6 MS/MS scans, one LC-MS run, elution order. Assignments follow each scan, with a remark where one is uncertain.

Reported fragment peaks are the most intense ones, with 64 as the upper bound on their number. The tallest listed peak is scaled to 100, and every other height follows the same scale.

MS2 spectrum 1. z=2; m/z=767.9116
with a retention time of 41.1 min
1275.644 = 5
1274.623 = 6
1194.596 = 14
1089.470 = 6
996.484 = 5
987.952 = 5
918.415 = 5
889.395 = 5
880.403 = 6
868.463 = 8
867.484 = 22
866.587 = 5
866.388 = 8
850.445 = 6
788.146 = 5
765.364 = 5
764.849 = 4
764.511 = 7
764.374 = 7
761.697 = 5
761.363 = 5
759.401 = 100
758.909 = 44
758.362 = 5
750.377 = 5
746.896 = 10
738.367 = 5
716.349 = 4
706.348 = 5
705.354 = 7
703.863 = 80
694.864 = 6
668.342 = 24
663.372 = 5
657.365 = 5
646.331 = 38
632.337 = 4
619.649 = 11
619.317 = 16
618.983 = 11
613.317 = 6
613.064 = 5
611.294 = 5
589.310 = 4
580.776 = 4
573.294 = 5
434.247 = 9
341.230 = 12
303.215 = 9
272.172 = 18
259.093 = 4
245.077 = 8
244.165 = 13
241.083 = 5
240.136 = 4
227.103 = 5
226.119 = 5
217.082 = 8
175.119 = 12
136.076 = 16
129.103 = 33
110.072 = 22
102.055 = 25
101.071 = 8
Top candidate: IARPSRADFYNPK [likely, 70%]
Peak labels: 759.401: precursor-NH3²⁺; 758.909: precursor-H2O²⁺; 646.331: b(11)²⁺; 129.103: y(1)-H2O; 668.342: y(5); 867.484: b(8); 136.076: Imm-Y; 1194.596: y(10); 244.165: y(2); 341.230: b(3); 434.247: b(8)²⁺; 1274.623: b(11)-NH3; 850.445: b(8)-NH3; 694.864: b(12)²⁺; 765.364: y(6)-H2O; 589.310: b(10)²⁺

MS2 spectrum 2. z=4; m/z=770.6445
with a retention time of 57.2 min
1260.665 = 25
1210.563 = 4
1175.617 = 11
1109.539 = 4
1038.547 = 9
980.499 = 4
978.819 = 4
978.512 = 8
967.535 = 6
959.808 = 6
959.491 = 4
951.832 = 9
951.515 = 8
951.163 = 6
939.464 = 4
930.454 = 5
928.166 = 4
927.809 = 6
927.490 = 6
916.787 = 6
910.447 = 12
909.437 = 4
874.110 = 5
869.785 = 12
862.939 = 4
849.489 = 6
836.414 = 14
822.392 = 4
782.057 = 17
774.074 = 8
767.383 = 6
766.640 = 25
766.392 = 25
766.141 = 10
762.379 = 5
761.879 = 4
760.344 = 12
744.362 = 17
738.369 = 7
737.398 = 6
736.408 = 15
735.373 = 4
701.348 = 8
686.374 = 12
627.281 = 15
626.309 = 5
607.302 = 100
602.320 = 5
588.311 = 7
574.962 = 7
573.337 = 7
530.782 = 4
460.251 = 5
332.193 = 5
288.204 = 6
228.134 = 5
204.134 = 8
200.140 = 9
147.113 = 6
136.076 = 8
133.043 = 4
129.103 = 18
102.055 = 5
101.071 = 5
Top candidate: C[+57.0215]TLNRN[+0.9840]ALRRPSYTN[+0.9840]GPQEIYIQQGK [toss-up, 60%]; alternatively C[+57.0215]TLN[+0.9840]RNALRRPSYTN[+0.9840]GPQEIYIQQGK [long shot, 20%]
The doubt is over which residue is modified.
Peak labels under the best match: 607.302: b(15)³⁺; 1260.665: y(11); 766.392: precursor-NH3⁴⁺; 766.640: precursor-NH3⁴⁺ 13C; 129.103: y(1)-H2O; 782.057: b(20)³⁺; 744.362: b(19)³⁺; 736.408: y(6); 836.414: b(21)³⁺; 760.344: b(6); 910.447: b(15)²⁺; 766.141: precursor-H2O⁴⁺; 200.140: LN-CO internal; 774.074: y(20)³⁺; 204.134: y(2); 136.076: Imm-Y; 701.348: b(18)³⁺; 573.337: y(5); 147.113: y(1); 916.787: b(23)³⁺; 849.489: y(7); 332.193: y(3); 874.110: b(22)³⁺; 228.134: LN internal; 626.309: b(16)³⁺; 101.071: Imm-Q; 930.454: b(16)-NH3²⁺; 460.251: y(4); 602.320: y(10)²⁺; 102.055: Imm-E; 959.491: b(24)³⁺; 133.043: a(1)

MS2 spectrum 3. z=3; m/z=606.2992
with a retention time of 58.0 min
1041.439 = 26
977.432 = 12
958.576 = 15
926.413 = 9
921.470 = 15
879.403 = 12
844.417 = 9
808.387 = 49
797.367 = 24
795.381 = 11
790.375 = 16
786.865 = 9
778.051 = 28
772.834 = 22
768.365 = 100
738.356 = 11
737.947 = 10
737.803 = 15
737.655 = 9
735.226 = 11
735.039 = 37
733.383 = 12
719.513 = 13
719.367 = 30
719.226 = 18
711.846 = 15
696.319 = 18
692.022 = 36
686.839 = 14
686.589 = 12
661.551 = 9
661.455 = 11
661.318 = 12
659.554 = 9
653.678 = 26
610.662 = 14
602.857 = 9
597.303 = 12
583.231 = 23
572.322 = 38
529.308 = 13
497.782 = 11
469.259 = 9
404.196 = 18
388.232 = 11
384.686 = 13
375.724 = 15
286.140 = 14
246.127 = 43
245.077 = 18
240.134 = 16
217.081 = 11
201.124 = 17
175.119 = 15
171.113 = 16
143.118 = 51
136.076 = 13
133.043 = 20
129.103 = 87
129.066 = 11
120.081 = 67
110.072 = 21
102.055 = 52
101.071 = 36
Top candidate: EVIHDVDIQPD[-18.0106]DAAAAR [toss-up, 45%]; alternatively EVIHDVDIQPDD[-18.0106]AAAAR [toss-up, 45%]
The doubt is over which residue is modified.
Peak labels under the best match: 768.365: y(8); 102.055: a(1); 808.387: b(7); 101.071: Imm-Q; 110.072: Imm-H; 201.124: a(2); 240.134: b(4)²⁺; 790.375: b(7)-H2O; 921.470: b(8); 175.119: y(1); 384.686: y(8)²⁺; 879.403: y(9)-NH3; 388.232: y(4); 738.356: y(14)²⁺

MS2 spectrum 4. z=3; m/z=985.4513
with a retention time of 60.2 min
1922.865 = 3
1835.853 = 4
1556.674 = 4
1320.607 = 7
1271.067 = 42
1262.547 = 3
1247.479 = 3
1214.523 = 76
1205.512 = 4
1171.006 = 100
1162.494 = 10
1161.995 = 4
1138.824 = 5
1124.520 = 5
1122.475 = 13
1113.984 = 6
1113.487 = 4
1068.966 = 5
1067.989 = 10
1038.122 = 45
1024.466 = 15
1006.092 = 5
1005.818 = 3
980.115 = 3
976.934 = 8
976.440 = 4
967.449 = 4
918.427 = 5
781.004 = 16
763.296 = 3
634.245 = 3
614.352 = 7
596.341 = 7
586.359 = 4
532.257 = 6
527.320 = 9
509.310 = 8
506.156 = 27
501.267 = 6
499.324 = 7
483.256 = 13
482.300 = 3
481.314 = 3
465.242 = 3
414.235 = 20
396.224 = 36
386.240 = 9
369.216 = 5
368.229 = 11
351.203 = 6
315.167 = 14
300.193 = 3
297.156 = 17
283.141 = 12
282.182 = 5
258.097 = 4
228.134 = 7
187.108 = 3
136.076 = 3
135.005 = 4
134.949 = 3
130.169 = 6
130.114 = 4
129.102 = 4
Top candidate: GGLSVISPPTEEQQQRPEEEEKPDC[+57.0215]D [very likely, 90%]
Peak labels: 1171.006: y(19)²⁺; 1214.523: y(20)²⁺; 1271.067: y(21)²⁺; 396.224: b(5)-H2O; 506.156: y(4); 414.235: b(5); 297.156: b(4)-H2O; 315.167: b(4); 1122.475: y(18)²⁺; 1162.494: y(19)-NH3²⁺; 386.240: a(5); 527.320: b(6); 509.310: b(6)-H2O; 228.134: b(3); 499.324: a(6); 1320.607: y(22)²⁺; 596.341: b(7)-H2O; 614.352: b(7); 282.182: LSV-H2O internal; 1161.995: y(19)-H2O²⁺; 586.359: a(7); 1205.512: y(20)-H2O²⁺; 300.193: LSV internal; 1262.547: y(21)-NH3²⁺; 187.108: SV internal; 634.245: y(5); 763.296: y(6); 1247.479: y(10)

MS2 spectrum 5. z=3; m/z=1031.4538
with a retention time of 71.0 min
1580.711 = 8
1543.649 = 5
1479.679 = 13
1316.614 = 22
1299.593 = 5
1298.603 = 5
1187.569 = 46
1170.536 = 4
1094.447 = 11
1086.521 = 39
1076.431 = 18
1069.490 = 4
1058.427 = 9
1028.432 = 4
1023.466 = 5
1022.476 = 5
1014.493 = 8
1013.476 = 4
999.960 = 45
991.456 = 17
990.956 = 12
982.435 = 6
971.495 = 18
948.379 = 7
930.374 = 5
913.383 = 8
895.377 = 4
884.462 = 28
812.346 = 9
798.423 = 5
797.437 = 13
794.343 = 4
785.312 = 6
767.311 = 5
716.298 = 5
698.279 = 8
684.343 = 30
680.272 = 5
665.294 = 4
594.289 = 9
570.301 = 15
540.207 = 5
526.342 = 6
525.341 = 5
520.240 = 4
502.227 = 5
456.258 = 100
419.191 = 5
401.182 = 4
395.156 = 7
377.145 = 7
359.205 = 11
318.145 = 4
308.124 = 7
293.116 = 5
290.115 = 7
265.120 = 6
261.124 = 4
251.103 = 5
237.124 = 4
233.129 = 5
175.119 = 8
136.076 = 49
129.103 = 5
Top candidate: GSYSYGTSYGAPYGTTYETN[+0.9840]SSINNPPSR [near certain, 99%]
Peak labels: 456.258: y(4); 136.076: Imm-Y; 1187.569: y(11); 999.960: y(18)²⁺; 1086.521: y(10); 684.343: y(6); 884.462: y(8); 1316.614: y(12); 1076.431: b(11)-H2O; 971.495: y(9); 991.456: y(18)-H2O²⁺ 13C; 570.301: y(5); 797.437: y(7); 1479.679: y(13); 990.956: y(18)-H2O²⁺; 359.205: y(3); 1094.447: b(11); 594.289: y(11)²⁺; 698.279: b(7)-H2O; 1580.711: y(14); 175.119: y(1); 377.145: b(4)-H2O; 395.156: b(4); 308.124: b(3); 290.115: b(3)-H2O; 948.379: b(9)-H2O; 785.312: b(8)-H2O; 265.120: TY internal; 716.298: b(7); 419.191: PYGT internal; 233.129: PY-CO internal; 1299.593: y(12)-NH3; 540.207: b(5)-H2O; 1298.603: y(12)-H2O; 293.116: YE internal; 251.103: SY internal; 318.145: PYG internal; 237.124: TY-CO internal; 1069.490: y(10)-NH3; 520.240: PYGTT internal; 1170.536: y(11)-NH3; 261.124: PY internal

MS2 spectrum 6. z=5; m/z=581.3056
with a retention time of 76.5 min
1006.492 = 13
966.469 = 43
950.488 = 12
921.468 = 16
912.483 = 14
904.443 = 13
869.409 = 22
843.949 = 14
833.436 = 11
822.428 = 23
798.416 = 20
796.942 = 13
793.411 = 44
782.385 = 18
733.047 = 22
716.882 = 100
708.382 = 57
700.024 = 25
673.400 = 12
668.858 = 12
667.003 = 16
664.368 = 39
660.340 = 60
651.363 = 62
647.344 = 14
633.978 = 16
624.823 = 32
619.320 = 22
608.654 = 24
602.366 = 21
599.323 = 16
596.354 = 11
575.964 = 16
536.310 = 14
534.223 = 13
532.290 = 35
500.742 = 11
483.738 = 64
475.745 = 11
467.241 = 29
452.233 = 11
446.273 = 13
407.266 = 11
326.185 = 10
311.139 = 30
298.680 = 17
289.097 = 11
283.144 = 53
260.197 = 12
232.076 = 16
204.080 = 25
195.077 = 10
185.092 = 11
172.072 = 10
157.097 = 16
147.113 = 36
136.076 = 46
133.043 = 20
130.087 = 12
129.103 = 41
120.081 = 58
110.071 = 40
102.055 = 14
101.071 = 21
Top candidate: C[+57.0215]AGVTVSKLTLN[+0.9840]RN[+0.9840]GLHLPSYSPYPR [likely, 75%]
Peak labels: 483.738: y(8)²⁺; 136.076: Imm-Y; 966.469: y(8); 110.071: Imm-H; 532.290: y(4); 204.080: a(2); 608.654: b(17)³⁺; 869.409: y(7); 619.320: y(5); 133.043: a(1); 782.385: y(6); 232.076: b(2); 843.949: b(16)²⁺; 912.483: b(17)²⁺; 289.097: b(3)

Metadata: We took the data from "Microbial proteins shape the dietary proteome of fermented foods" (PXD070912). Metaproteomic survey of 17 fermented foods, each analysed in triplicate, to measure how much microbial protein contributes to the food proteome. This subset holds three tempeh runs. Conditions of this sample: material: tempeh; extract: SDS lysate, S-Trap tryptic peptides. Cleaved with trypsin. For these measurements the instrument was Orbitrap Exploris 480 and fragmentation was done by HCD.